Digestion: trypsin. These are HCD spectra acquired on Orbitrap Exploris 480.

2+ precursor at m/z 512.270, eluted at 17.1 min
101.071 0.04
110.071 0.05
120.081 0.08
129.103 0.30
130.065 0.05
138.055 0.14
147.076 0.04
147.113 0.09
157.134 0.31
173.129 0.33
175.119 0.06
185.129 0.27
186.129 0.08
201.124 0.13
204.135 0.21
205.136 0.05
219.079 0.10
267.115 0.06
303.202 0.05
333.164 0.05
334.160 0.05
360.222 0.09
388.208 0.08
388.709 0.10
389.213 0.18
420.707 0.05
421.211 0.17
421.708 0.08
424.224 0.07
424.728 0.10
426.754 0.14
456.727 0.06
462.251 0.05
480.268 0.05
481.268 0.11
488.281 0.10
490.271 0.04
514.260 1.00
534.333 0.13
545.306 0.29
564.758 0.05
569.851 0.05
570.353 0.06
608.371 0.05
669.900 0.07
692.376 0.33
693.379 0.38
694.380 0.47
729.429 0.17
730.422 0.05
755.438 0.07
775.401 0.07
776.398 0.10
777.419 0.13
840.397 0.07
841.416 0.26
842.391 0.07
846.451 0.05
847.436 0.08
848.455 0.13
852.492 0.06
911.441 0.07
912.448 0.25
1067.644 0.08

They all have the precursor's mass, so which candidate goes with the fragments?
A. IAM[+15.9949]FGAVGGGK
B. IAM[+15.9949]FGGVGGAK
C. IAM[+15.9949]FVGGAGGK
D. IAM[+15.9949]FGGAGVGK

Answer: D
The matched b and y ions number 6 for A, 5 for B, 6 for C and 8 for D.

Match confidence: 0.99
Annotated peaks: F immonium (120.08), y1-H2O (129.10), y1 (147.11), a2 (157.13), b2 (185.13), y2 (204.14), y3 (303.20), y4 (360.22), precursor-CH4SO++ (480.27), y6 (488.28), y7 (545.31), y8 (692.38), y10-CH4SO (846.45)